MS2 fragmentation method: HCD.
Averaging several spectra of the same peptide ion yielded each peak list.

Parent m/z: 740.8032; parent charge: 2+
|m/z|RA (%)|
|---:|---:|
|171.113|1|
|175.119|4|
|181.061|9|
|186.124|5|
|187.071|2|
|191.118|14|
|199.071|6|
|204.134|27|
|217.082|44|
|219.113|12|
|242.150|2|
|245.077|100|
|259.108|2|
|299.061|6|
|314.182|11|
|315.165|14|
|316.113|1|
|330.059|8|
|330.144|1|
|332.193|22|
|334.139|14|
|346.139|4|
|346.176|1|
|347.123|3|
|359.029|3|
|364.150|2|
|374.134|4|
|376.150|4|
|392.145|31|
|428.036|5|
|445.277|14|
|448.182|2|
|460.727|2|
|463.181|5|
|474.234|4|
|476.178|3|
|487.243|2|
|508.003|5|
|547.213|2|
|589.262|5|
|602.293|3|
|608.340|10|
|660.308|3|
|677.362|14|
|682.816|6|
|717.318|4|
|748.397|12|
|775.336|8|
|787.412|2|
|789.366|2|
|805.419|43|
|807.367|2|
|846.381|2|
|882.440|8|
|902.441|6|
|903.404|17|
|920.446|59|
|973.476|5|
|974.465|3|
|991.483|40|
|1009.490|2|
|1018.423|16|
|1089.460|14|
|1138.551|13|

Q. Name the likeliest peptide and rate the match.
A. DEFADGAS[Phospho]YLQGK, firm, 99%

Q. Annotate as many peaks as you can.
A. 186.124 y2-H2O, 187.071 internal AD, 191.118 internal FA-CO, 204.134 y2, 217.082 a2, 219.113 internal FA, 242.150 internal LQ, 245.077 b2, 314.182 y3-H2O, 315.165 y3-NH3, 332.193 y3, 334.139 internal FAD, 364.150 a3, 374.134 b3-H2O, 392.145 b3, 445.277 y4, 460.727 y9-H3PO4++, 463.181 b4, 608.340 y5, 677.362 y6-H3PO4, 748.397 y7-H3PO4, 775.336 y6, 805.419 y8-H3PO4, 846.381 y7, 903.404 y8, 920.446 y9-H3PO4, 991.483 y10-H3PO4, 1018.423 y9, 1089.460 y10, 1138.551 y11-H3PO4

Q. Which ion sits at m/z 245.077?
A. The peak at m/z 245.077 is assigned to b2, which represents the first 2 residues (DE), charge 1+.

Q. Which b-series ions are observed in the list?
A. b2, b3 and b4.

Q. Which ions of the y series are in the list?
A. y2, y3, y4, y5, y6, y7, y8, y9 and y10.

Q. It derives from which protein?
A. Ketol-acid reductoisomerase (NADP(+)) (ilvC, P05793), residues 26 to 38.